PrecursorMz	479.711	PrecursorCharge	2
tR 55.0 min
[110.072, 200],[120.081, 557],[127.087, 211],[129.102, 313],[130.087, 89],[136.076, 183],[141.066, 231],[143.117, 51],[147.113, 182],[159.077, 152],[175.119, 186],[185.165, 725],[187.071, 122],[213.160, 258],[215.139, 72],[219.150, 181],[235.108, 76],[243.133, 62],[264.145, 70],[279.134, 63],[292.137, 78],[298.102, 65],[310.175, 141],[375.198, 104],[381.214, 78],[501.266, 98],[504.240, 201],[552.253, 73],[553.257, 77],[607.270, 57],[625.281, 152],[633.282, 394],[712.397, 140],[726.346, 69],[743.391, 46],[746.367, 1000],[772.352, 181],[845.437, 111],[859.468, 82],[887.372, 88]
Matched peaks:
y1 +K 147.11
y2 +Y 310.18
y3 +A 381.21
y5 +S(fo)E 625.28
y6 +F 772.35
y7 +D 887.37
b2 +AD 187.07
y1-H2O 129.10
y1-NH3 130.09
y5-H2O 607.27
a2 159.08
imm. F 120.08
imm. Y 136.08
Suggested sequence: ADFS(fo)EAYK 90%
Chemical formula: C43H59N9O16; Monoisotopic mass: 957.4080 Da; Intensity explained: 32%; Bonds covered: 6 of 7; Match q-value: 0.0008; Observed mass: 957.407 Da; Order taken from the database: S4-E5

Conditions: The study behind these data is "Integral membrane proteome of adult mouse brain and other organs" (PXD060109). The sample under study is from Mus musculus. Conditions of this sample: genotype: wild type; material: forebrain; extract: integral membrane fraction (carbonate-extracted); time: adult. The protein sample was treated with trypsin for digestion.